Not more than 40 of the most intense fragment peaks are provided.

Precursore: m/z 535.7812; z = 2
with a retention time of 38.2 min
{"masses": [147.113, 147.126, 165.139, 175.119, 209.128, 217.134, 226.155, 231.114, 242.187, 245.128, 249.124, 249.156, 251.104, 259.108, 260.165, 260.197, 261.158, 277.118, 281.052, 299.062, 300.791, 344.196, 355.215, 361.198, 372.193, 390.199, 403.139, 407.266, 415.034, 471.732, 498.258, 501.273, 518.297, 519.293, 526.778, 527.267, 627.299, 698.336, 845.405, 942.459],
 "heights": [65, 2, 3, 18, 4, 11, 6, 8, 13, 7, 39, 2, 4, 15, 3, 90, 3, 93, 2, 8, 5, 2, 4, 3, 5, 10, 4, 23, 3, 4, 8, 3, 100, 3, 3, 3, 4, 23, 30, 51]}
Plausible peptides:
1. KPFAEHWR, probability 0.99
Modified residues: none
Monoisotopic mass: 1069.5457 Da
Mass error: +2.0 ppm
Matched intensity: 24%
Bonds covered: 7 of 7
Source protein: Succinate dehydrogenase [ubiquinone] flavoprotein subunit, mitochondrial (Sdha, Q920L2)
Location: 608-615
Assigned peaks: {"175.119": "y1", "361.198": "y2", "498.258": "y3", "627.299": "y4", "698.336": "y5", "845.405": "y6", "942.459": "y7", "471.732": "y7++", "226.155": "b2", "209.128": "b2-NH3", "355.215": "b3-H2O", "526.778": "precursor-H2O++", "527.267": "precursor-NH3++"}

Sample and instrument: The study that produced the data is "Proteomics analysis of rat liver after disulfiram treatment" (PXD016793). Organism: Rattus norvegicus. Sample conditions: strain: Sprague-Dawley; material: liver; treatment: disulfiram; dose: 100 mg/kg body weight; medium: standard diet; time: 12 weeks. Proteins were digested with trypsin. The mass spectrometer used was Q Exactive, with HCD as the fragmentation method.